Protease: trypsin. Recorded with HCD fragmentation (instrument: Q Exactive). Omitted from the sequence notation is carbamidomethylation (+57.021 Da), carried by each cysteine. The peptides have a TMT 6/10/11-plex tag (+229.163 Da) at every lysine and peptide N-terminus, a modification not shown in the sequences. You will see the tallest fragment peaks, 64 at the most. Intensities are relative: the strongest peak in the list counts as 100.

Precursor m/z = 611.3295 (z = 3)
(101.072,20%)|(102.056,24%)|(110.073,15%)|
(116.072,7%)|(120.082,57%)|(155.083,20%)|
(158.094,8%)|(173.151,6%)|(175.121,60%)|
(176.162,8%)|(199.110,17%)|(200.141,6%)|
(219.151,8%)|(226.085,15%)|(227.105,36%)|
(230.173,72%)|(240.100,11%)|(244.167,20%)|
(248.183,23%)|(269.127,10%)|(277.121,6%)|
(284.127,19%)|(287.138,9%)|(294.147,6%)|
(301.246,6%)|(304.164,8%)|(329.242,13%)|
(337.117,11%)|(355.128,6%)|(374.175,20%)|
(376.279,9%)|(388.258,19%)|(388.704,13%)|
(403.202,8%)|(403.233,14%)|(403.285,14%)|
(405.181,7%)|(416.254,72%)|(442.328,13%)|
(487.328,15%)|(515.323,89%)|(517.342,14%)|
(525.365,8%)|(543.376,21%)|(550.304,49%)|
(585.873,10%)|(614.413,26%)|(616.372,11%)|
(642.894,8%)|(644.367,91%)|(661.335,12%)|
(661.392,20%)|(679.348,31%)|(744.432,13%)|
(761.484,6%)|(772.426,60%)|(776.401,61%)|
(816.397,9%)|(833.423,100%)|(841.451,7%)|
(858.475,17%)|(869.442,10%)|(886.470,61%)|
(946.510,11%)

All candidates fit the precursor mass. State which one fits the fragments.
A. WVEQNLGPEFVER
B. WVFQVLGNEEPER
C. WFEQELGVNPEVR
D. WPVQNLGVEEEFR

Candidate A: WVEQNLGPEFVER.

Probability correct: 0.99
Identified fragments:
175.12  y1
304.16  y2
403.23  y3
550.30  y4
679.35  y5
776.40  y6
388.70  y6^2
833.42  y7
946.51  y8
416.25  b1
515.32  b2
644.37  b3
772.43  b4
886.47  b5
158.09  y1-NH3
287.14  y2-NH3
661.34  y5-H2O
816.40  y7-NH3
869.44  b5-NH3
388.26  a1
487.33  a2
616.37  a3
744.43  a4
858.48  a5
155.08  internal GP
199.11  internal PE-CO
227.11  internal PE
277.12  internal EF
284.13  internal GPE
374.18  internal PEF
101.07  immonium Q
102.06  immonium E
120.08  immonium F
230.17  intact tag